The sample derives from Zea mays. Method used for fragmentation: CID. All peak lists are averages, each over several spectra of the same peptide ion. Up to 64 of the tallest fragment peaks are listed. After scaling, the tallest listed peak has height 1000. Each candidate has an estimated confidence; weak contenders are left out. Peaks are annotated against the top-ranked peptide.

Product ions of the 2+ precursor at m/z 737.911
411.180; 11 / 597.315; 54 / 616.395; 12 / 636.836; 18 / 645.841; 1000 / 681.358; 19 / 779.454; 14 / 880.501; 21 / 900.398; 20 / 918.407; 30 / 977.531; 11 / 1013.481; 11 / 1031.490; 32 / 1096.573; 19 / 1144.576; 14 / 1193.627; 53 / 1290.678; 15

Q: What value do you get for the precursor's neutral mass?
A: Evaluating 2 × (m/z − 1.00728) gives 1473.807 Da.

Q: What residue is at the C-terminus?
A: Lysine (K).

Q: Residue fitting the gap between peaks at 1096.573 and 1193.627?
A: Between the peaks lies a gap of 97.054, matching proline (P), for which the residue mass is 97.053.

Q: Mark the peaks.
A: 616.395: y6, 779.454: y7, 880.501: y8, 1096.573: y10, 1193.627: y11, 597.315: y11++, 1290.678: y12, 645.841: y12++, 681.358: y13++, 636.836: y12-H2O++, 411.180: int(PPSE)

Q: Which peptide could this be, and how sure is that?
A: LAPPSETYAATLIK
Posterior probability: 0.99

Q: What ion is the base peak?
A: The peak at m/z 645.841 is y12++: the last 12 residues (PPSETYAATLIK), charge 2+.